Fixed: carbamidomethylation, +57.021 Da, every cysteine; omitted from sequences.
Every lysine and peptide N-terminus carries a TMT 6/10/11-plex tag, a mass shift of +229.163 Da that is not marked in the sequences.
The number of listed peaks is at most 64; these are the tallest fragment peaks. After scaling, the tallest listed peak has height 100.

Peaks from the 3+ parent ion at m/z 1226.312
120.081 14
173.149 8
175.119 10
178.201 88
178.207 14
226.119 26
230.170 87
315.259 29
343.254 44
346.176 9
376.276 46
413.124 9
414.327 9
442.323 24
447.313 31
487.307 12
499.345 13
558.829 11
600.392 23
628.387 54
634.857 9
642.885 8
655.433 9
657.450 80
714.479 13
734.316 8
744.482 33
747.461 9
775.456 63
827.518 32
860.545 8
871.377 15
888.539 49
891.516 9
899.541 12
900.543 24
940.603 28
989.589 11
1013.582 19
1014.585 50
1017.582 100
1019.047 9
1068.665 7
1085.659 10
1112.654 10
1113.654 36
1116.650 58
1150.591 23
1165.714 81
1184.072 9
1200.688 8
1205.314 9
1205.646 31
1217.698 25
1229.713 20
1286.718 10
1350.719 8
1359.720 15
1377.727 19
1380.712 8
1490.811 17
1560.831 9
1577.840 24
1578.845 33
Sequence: LVGEFLEVTCISPTFICDHPQIM[Oxidation]SPLAK 99%
PTMs: oxidation on M23
Calculated monoisotopic mass: 3675.9120 Da
Bonds covered: 18 of 27
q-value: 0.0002
Protein: Lysine--tRNA ligase (Kars1, Q99MN1)
Position in protein: 445-472
Taxon: Mus musculus
Precursor neutral mass: 3675.914 Da
Annotation: 376.276 = y1; 447.313 = y2; 657.450 = y4; 744.482 = y5; 891.516 = y6; 1229.713 = y9; 343.254 = b1; 442.323 = b2; 499.345 = b3; 628.387 = b4; 775.456 = b5; 888.539 = b6; 1017.582 = b7; 1116.650 = b8; 1217.698 = b9; 1377.727 = b10; 1490.811 = b11; 1577.840 = b12; 827.518 = y6-CH4SO; 940.603 = y7-CH4SO; 1068.665 = y8-CH4SO; 1165.714 = y9-CH4SO; 1359.720 = b10-H2O; 315.259 = a1; 414.327 = a2; 600.392 = a4; 747.461 = a5; 860.545 = a6; 989.589 = a7; 226.119 = PQ internal; 346.176 = PTF internal; 413.124 = CDH internal; 734.316 = PTFICD internal; 120.081 = Imm-F; 230.170 = intact tag; 1578.845 = b12 isotope

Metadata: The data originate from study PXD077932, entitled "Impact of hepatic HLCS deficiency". Source species: Mus musculus. Recorded for this sample: run type: fraction series; material: liver; genotype: Hlcs floxed; time: 24 h fasted; tmt mix: eGFP-injected control and iCre-injected Hlcs liver knockout; fraction: 11. Proteolysis: trypsin. Precursors were fragmented using HCD; instrument: Orbitrap Fusion Lumos.